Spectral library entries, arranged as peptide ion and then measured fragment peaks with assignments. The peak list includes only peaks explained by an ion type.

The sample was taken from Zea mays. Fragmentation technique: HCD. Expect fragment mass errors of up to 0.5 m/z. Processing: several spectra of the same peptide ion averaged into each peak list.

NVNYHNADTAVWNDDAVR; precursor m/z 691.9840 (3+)
159.1	41% [imm(W)]
175.2	16% [y1]
186.2	23% [a2]
214.2	10% [b2]
345.3	30% [y3]
438.3	8% [y7(2+)]
460.3	25% [y4]
506.5	9% [b9-H2O(2+)]
515.4	10% [b9(2+)]
575.4	21% [y5]
628.4	7% [b5]
672.4	10% [y6-NH3]
689.5	62% [y6]
742.5	8% [b6]
858.5	10% [y7-NH3]
875.5	100% [y7]
876.4	37% [y7+i]
928.5	12% [b8]
974.5	23% [y8]
975.6	9% [y8+i]
1011.5	14% [b9-H2O]
1012.5	14% [b9-NH3]
1029.5	8% [b9]
1082.5	15% [b10-H2O]
1083.5	11% [b10-H2O+i]
1100.5	27% [b10]
1101.5	10% [b10+i]
1199.6	15% [b11]
1200.6	8% [b11+i]
Estimated confidence: 99%

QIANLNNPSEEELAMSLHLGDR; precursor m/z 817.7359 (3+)
175.1	56% [y1]
214.2	65% [a2]
296.3	29% [b3-NH3]
347.2	31% [y3]
410.3	27% [b4-NH3]
460.3	43% [y4]
523.3	36% [b5-NH3]
597.4	49% [y5]
710.5	32% [y6]
775.4	33% [y21(3+)]
797.5	57% [y7]
842.7	100% [y15(2+)]
928.5	65% [y8]
929.6	28% [y8+i]
956.9	39% [y17(2+)]
999.6	86% [y9]
1105.9	32% [y20(2+)]
1112.6	46% [y10]
1241.7	26% [y11]
Estimated confidence: 99%